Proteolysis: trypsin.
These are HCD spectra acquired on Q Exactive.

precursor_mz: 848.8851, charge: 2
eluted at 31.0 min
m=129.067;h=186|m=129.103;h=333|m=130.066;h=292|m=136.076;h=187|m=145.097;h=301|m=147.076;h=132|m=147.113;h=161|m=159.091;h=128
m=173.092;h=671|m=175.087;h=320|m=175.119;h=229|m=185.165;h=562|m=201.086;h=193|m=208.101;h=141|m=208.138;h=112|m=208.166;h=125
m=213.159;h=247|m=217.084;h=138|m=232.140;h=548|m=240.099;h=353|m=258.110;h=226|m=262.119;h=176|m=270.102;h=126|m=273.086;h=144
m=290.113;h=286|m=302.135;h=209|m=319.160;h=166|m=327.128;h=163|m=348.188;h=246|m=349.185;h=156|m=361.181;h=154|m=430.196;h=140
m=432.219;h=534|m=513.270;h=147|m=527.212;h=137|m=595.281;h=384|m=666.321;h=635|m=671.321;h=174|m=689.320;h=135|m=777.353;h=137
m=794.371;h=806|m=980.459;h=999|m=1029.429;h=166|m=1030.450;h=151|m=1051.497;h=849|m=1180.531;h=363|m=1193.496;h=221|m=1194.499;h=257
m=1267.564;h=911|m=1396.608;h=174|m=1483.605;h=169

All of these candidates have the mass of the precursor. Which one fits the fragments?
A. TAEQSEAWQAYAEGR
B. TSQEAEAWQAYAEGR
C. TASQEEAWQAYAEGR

A: TAEQSEAWQAYAEGR.

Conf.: almost certain
Peak annotations: 136.076 imm Y | 145.097 a2 | 159.091 imm W | 173.092 b2 | 175.119 y1 | 201.086 int. AE | 217.084 int. SE | 232.140 y2 | 240.099 int. EQ-H2O | 258.110 int. EQ | 302.135 b3 | 361.181 y3 | 430.196 b4 | 432.219 y4 | 595.281 y5 | 666.321 y6 | 689.320 y12-H2O²⁺ | 777.353 y7-NH3 | 794.371 y7 | 980.459 y8 | 1051.497 y9 | 1180.531 y10 | 1267.564 y11